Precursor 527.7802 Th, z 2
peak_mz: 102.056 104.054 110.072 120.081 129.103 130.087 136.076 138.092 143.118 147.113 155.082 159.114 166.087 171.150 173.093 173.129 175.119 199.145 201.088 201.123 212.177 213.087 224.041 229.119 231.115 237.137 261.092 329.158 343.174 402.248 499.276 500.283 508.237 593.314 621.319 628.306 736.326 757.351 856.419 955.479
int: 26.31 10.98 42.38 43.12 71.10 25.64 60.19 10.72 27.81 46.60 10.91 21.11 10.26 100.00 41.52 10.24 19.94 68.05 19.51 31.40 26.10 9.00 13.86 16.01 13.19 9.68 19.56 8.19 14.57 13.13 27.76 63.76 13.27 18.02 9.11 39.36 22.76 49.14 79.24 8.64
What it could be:
* VVVEEGIN[Ammonia-loss]GR [70%]
Peak labels:
175.12: y_1
329.16: y_3
628.31: y_6
757.35: y_7
856.42: y_8
955.48: y_9
199.15: b_2
171.15: a_2
102.06: E immonium

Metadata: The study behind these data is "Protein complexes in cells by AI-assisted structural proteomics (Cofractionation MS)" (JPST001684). The sample analysed here came from Bacillus subtilis subsp. subtilis str. 168. Experimental condition: strain: 168. Proteins were subjected to digestion with trypsin. Instrument of acquisition: Q Exactive.